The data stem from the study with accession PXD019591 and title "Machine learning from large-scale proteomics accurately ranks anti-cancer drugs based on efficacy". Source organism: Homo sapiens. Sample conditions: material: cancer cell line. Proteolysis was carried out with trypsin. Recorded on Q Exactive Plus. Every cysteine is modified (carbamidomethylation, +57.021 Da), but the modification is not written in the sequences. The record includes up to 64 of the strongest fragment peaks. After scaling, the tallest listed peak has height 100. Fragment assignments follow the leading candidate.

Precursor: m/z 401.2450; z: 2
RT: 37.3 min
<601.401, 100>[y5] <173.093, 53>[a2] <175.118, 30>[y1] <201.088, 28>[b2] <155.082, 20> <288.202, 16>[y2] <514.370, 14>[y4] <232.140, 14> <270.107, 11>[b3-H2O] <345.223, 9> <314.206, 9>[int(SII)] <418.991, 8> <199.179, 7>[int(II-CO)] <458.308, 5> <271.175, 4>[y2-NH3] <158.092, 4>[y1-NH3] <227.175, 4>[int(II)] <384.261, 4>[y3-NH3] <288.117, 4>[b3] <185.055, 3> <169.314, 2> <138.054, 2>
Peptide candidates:
1) AESIIIR	0.50
2) AESLLLR	0.50
The sequence fits with Ile and with Leu.